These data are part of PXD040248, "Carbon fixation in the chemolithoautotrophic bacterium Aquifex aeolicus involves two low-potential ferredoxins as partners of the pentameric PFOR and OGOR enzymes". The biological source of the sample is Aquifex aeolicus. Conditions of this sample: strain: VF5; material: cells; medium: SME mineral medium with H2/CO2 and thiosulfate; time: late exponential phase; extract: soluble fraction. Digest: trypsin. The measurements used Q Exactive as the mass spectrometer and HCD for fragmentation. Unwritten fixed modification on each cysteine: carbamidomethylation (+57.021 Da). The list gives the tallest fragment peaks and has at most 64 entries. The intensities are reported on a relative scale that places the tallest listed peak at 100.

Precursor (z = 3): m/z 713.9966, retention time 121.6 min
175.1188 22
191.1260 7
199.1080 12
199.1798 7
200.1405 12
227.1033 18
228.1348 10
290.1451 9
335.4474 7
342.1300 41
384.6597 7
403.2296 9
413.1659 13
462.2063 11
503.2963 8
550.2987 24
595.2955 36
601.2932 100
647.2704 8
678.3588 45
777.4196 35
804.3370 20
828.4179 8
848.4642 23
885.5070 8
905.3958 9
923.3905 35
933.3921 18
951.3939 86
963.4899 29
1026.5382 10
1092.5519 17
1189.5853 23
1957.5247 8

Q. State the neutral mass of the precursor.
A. From (m/z − 1.00728) × 3 we get 2138.968 Da.

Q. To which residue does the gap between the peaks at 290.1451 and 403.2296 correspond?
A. A difference of 113.0845 is observed; it matches leucine or isoleucine (L/I), residue mass 113.0841.

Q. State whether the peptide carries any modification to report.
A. No, none to report.

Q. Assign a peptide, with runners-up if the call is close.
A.
1. EACRETGFPEDAVQFIDR, probability 0.99

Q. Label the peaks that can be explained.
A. 951.3939 is b8, 678.3588 is y5, 342.1300 is PED internal, 595.2955 is y10^2, 777.4196 is y6, 963.4899 is y8, 550.2987 is y4, 848.4642 is y7, 1189.5853 is y10, 175.1188 is y1, 804.3370 is b7, 227.1033 is PE internal, 933.3921 is b8-H2O, 413.1659 is PEDA internal, 199.1080 is PE-CO internal, 200.1405 is VQ-CO internal, 228.1348 is VQ internal, 290.1451 is y2, 403.2296 is y3

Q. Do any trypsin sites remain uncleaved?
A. Uncut after R4; total 1.

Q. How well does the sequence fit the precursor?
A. We calculate m/z 713.9970, so the error is -0.5 ppm.

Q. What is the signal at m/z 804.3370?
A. The ion observed at m/z 804.3370 is b7. It represents the first 7 residues (EACRETG), charge 1+.

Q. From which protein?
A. Gamma-glutamyl phosphate reductase (proA, O67166), residues 163 to 180.